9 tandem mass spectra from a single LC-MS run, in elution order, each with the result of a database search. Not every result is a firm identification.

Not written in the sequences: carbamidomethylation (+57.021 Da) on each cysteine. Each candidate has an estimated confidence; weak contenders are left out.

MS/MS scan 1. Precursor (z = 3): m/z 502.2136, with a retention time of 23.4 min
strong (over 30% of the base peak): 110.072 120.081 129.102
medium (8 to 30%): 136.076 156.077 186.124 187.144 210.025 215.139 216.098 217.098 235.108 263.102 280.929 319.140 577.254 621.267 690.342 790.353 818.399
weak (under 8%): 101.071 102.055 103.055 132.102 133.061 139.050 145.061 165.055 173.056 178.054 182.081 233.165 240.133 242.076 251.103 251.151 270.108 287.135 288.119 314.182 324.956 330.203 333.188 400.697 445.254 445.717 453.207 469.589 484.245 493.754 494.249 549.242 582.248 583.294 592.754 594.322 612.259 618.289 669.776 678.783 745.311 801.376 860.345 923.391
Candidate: FDGSGGNNHAVEHY isolated at M+1
Probability: 0.98
Calculated mass: 1502.6175 Da
Intensity explained: 39%
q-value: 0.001
From protein: Ubiquitin carboxyl-terminal hydrolase 5 (USP5, P45974)
Position in protein: 224-237
Peak identities:
182.081 → y1
319.140 → y2
618.289 → y5
549.242 → y10²⁺
592.754 → y11²⁺
621.267 → y12²⁺
678.783 → y13²⁺
263.102 → b2
612.259 → y12-H2O²⁺
669.776 → y13-H2O²⁺
235.108 → a2
102.055 → immonium E
110.072 → immonium H
120.081 → immonium F
136.076 → immonium Y

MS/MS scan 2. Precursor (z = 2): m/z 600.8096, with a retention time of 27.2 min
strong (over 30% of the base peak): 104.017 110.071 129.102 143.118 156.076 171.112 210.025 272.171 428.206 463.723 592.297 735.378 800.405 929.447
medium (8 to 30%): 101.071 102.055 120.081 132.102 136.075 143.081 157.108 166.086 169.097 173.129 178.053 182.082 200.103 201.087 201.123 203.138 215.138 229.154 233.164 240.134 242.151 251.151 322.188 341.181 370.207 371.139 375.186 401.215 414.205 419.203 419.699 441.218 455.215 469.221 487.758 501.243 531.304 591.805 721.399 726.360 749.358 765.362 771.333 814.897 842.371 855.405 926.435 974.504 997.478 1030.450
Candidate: QRAAGAGNEAAAL isolated at M+1
Probability: 0.60
Peak identities:
132.102 → y1
203.138 → y2
726.360 → b8
855.405 → b9
428.206 → b9²⁺
926.435 → b10
463.723 → b10²⁺
997.478 → b11
419.203 → b9-H2O²⁺
455.215 → b10-NH3²⁺
101.071 → a1
102.055 → immonium E

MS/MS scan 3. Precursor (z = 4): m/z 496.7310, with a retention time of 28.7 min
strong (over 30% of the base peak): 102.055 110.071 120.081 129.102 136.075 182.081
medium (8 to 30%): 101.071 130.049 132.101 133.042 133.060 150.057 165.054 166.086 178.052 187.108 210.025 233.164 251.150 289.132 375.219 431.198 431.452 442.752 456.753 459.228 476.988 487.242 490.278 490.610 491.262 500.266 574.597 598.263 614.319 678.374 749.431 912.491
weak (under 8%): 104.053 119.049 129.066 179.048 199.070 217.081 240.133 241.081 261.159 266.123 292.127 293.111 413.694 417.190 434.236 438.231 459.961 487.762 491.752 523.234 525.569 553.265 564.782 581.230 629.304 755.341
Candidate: KIIHEAGYSEEECKQY
Probability: 0.99
Calculated mass: 1982.9044 Da
Precursor error: -4.8 ppm
Intensity explained: 35%
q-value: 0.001
From protein: Guanine nucleotide-binding protein G(i) subunit alpha-1 (GNAI1, P63096)
Position in protein: 54-69
Peak identities:
182.081 → y1
438.231 → y3
598.263 → y4
749.431 → b7
375.219 → b7²⁺
912.491 → b8
456.753 → b8²⁺
500.266 → b9²⁺
564.782 → b10²⁺
629.304 → b11²⁺
292.127 → y2-H2O
293.111 → y2-NH3
581.230 → y4-NH3
491.262 → b9-H2O²⁺
491.752 → b9-NH3²⁺
417.190 → CKQ internal
101.071 → immonium Q
102.055 → immonium E
110.071 → immonium H
133.042 → immonium C(cam)
136.075 → immonium Y

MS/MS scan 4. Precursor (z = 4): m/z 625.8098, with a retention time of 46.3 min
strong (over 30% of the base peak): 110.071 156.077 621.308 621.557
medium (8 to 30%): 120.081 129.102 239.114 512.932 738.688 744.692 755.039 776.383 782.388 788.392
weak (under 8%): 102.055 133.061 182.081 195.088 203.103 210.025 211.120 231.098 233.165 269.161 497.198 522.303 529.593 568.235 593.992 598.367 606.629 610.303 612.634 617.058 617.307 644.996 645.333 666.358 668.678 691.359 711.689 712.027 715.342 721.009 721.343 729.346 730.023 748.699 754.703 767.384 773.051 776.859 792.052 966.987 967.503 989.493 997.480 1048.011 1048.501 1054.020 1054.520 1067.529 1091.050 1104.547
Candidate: HTEEAPALDAARARDTEPQTALH
Probability: 0.90
Calculated mass: 2499.2102 Da
Precursor error: -0.1 ppm
Intensity explained: 68%
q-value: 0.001
From protein: IQ motif and SEC7 domain-containing protein 1 (IQSEC1, Q6DN90)
Position in protein: 264-286
Peak identities:
156.077 → y1
269.161 → y2
666.358 → y6
512.932 → y14³⁺
966.987 → y18²⁺
644.996 → y18³⁺
668.678 → y19³⁺
711.689 → y20³⁺
754.703 → y21³⁺
788.392 → y22³⁺
239.114 → b2
497.198 → b4
568.235 → b5
721.009 → b20³⁺
744.692 → b21³⁺
782.388 → b22³⁺
211.120 → a2
621.308 → prec-H2O⁴⁺
621.557 → prec-NH3⁴⁺
203.103 → TE-CO internal
231.098 → TE internal
102.055 → immonium E
110.071 → immonium H
645.333 → y18³⁺+i
712.027 → y20³⁺+i
721.343 → b20³⁺+i
755.039 → y21³⁺+i

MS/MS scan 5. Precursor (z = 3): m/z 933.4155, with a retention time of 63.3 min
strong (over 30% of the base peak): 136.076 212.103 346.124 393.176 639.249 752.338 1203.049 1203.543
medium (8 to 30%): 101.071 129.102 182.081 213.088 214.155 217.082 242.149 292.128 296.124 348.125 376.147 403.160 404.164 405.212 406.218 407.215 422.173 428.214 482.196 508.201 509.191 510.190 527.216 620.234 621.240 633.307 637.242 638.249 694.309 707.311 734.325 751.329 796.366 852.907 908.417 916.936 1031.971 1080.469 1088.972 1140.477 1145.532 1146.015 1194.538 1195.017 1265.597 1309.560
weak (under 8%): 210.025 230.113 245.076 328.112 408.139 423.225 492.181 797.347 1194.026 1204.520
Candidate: KPSDEHKTDLNPDNLQGGDDLDPNY isolated at M+1
Probability: 0.35
Runners-up: KPSDEHKTDLNPDNLQ[Deamidated]GGDDLDPNY (0.35)
The 1 Da shift has two readings: isotope or deamidation.
Peak identities, assuming the first:
182.081 → y1
296.124 → y2
393.176 → y3
508.201 → y4
428.214 → b4
694.309 → b6
1265.597 → b11
633.307 → b11²⁺
796.366 → b14²⁺
852.907 → b15²⁺
916.936 → b16²⁺
1088.972 → b20²⁺
1145.532 → b21²⁺
1203.049 → b22²⁺
376.147 → y3-NH3
908.417 → b16-NH3²⁺
1080.469 → b20-NH3²⁺
1194.026 → b22-H2O²⁺
1194.538 → b22-NH3²⁺
101.071 → immonium Q
136.076 → immonium Y
1203.543 → b22²⁺+i

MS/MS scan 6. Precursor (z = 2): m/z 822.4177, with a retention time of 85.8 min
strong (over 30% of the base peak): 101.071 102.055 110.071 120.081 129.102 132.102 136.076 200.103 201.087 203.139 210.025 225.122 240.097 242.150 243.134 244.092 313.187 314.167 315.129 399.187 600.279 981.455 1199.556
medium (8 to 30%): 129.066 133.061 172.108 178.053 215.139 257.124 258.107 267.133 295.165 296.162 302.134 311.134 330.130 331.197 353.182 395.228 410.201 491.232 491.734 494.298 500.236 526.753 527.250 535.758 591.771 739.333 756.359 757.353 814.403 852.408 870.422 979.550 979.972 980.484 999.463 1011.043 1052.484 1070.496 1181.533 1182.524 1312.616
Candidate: EQQNKEIEAEIQAL isolated at M+1
Probability: 0.99
Calculated mass: 1641.8210 Da
Intensity explained: 47%
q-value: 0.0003
From protein: Neurofilament medium polypeptide (NEFM, P07197)
Position in protein: 123-136
Peak identities:
132.102 → y1
203.139 → y2
331.197 → y3
258.107 → b2
757.353 → b6
870.422 → b7
999.463 → b8
500.236 → b8²⁺
1070.496 → b9
535.758 → b9²⁺
1199.556 → b10
600.279 → b10²⁺
1312.616 → b11
756.359 → b13²⁺
313.187 → y3-H2O
314.167 → y3-NH3
240.097 → b2-H2O
739.333 → b6-H2O
852.408 → b7-H2O
981.455 → b8-H2O
491.232 → b8-H2O²⁺
491.734 → b8-NH3²⁺
1052.484 → b9-H2O
526.753 → b9-H2O²⁺
527.250 → b9-NH3²⁺
1181.533 → b10-H2O
1182.524 → b10-NH3
591.771 → b10-NH3²⁺
102.055 → a1
330.130 → EAE internal
101.071 → immonium Q

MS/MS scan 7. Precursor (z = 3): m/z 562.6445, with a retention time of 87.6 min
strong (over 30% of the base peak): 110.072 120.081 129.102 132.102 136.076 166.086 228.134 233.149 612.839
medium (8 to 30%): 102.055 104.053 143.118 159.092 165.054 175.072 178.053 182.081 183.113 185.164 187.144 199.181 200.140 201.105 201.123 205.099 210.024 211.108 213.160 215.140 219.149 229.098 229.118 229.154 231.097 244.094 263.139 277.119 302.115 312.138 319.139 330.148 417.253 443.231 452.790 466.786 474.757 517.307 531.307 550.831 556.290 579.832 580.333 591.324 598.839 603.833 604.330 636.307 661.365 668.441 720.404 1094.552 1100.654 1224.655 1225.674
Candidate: LNAGKHVLVEYPMTL isolated at M+1
Probability: 0.99
Calculated mass: 1683.9018 Da
Intensity explained: 48%
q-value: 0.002
From protein: Biliverdin reductase A (BLVRA, P53004)
Position in protein: 88-102
Peak identities:
132.102 → y1
233.149 → y2
228.134 → b2
417.253 → b8²⁺
466.786 → b9²⁺
531.307 → b10²⁺
612.839 → b11²⁺
661.365 → b12²⁺
215.140 → y2-H2O
443.231 → y4-H2O
211.108 → b2-NH3
603.833 → b11-H2O²⁺
200.140 → a2
185.164 → VL-CO internal
201.105 → PM-CO internal
201.123 → VE-CO internal
213.160 → VL internal
229.098 → PM internal
229.118 → VE internal
312.138 → PMT-H2O internal
330.148 → PMT internal
102.055 → immonium E
104.053 → immonium M
110.072 → immonium H
136.076 → immonium Y
604.330 → b11-H2O²⁺+i

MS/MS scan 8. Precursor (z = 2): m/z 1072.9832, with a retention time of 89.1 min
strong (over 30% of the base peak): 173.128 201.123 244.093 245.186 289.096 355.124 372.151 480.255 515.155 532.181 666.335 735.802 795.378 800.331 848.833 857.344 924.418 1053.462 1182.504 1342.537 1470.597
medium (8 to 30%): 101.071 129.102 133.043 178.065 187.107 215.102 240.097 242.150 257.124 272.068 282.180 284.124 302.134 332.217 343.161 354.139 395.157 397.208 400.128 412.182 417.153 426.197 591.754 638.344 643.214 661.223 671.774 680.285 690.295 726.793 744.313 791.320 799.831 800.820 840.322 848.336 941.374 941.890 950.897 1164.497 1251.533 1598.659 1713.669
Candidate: LQTHWEEEECQQDVSLL isolated at M+1
Probability: 0.99
Calculated mass: 2142.9528 Da
Intensity explained: 77%
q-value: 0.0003
From protein: Enolase-phosphatase E1 (ENOPH1, Q9UHY7)
Position in protein: 43-59
Peak identities:
245.186 → y2
332.217 → y3
242.150 → b2
480.255 → b4
666.335 → b5
795.378 → b6
924.418 → b7
1053.462 → b8
1182.504 → b9
591.754 → b9²⁺
1342.537 → b10
671.774 → b10²⁺
1470.597 → b11
735.802 → b11²⁺
1598.659 → b12
799.831 → b12²⁺
1713.669 → b13
857.344 → b13²⁺
1164.497 → b9-H2O
726.793 → b11-H2O²⁺
791.320 → b12-NH3²⁺
848.336 → b13-H2O²⁺
848.833 → b13-NH3²⁺
941.890 → b15-NH3²⁺
638.344 → a5
173.128 → SL-CO internal
187.107 → VS internal
201.123 → SL internal
215.102 → DV internal
244.093 → QD internal
257.124 → QQ internal
284.124 → DVS-H2O internal
289.096 → CQ internal
302.134 → DVS internal
343.161 → QDV internal
372.151 → QQD internal
417.153 → CQQ internal
532.181 → CQQD internal
101.071 → immonium Q
133.043 → immonium C(cam)
800.331 → b12²⁺+i

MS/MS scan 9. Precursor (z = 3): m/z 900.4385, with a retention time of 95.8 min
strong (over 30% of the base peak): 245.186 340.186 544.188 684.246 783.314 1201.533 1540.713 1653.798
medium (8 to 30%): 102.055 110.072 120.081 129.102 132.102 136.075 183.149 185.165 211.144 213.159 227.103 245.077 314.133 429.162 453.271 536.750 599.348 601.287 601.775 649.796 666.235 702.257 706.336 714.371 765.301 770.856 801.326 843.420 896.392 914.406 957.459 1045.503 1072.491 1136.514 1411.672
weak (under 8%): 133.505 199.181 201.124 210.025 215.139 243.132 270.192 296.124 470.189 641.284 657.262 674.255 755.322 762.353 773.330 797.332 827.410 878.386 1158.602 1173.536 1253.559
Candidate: IRVTEDENDEPIEIPSEDDGTVLL isolated at M+1
Probability: 0.99
Calculated mass: 2697.2869 Da
Intensity explained: 68%
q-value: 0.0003
From protein: TAR DNA-binding protein 43 (TARDBP, Q13148)
Position in protein: 5-28
Peak identities:
132.102 → y1
245.186 → y2
1045.503 → y10
270.192 → b2
599.348 → b5
714.371 → b6
843.420 → b7
957.459 → b8
1072.491 → b9
536.750 → b9²⁺
1201.533 → b10
649.796 → b11²⁺
1411.672 → b12
706.336 → b12²⁺
1540.713 → b13
770.856 → b13²⁺
1653.798 → b14
641.284 → b11-NH3²⁺
762.353 → b13-NH3²⁺
1173.536 → a10
183.149 → PI-CO internal
185.165 → VL-CO internal
201.124 → VT internal
211.144 → PI internal
213.159 → VL internal
215.139 → IE-CO internal
227.103 → EP internal
243.132 → IE internal
245.077 → ED internal
296.124 → PSE-H2O internal
314.133 → PSE internal
340.186 → EPI internal
429.162 → PSED internal
453.271 → PIEI internal
544.188 → PSEDD internal
102.055 → immonium E

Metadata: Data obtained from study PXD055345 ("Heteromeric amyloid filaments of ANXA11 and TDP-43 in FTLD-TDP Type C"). The sample was prepared from Homo sapiens. Conditions of this sample: material: prefrontal cortex, sarkosyl-insoluble filament extract; clinical group: FTLD-TDP type C; extract: sarkosyl-insoluble, chymotrypsin digest; fraction: 1. Protease: chymotrypsin. Acquisition details: instrument Q Exactive Plus, fragmentation HCD.